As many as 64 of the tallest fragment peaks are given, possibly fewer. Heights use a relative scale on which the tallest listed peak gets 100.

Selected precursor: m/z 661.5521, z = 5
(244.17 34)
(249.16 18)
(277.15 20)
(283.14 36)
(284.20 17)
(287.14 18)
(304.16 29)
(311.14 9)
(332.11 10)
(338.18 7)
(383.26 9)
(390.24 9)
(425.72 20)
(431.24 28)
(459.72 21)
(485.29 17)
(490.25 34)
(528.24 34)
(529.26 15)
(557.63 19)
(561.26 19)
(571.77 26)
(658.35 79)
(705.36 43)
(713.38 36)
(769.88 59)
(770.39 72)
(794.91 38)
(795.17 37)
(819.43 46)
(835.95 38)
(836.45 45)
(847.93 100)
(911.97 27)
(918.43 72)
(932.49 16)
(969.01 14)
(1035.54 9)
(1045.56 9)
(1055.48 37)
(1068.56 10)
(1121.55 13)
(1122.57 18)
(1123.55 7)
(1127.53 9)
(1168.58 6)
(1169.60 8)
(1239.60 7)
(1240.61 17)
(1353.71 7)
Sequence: KADVDAIHEYLLLKGVEAVAIHGGKDQEER
Assignment confidence: high
Modified residues: none
Elemental formula: C145H235N41O47
Precursor error: -0.5 ppm
Intensity explained: 58%
Source protein: Probable ATP-dependent RNA helicase DDX41 (Ddx41, Q91VN6)
Taxon: Mus musculus
Annotation: 249.16 is int(YL-CO), 277.15 is int(YL), 284.20 is int(VAI), 304.16 is y2, 390.24 is int(YLL), 425.72 is b8^2, 459.72 is y8^2, 490.25 is b9^2, 528.24 is y9^2, 529.26 is b5, 561.26 is y4, 571.77 is b10^2, 705.36 is y13^2, 713.38 is b7, 769.88 is y14^2, 770.39 is y14^2 13C, 819.43 is y15^2, 847.93 is y16^2, 911.97 is y17^2, 918.43 is y8, 1035.54 is y28^3, 1055.48 is y9, 1168.58 is y10, 1239.60 is y11

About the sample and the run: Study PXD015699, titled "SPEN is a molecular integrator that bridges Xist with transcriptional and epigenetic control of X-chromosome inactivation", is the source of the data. The biological material was derived from Mus musculus. Experimental condition: material: nuclear extract; extract: GFP-trap immunoprecipitate. Enzyme: trypsin. Acquired on Q Exactive HF-X with HCD.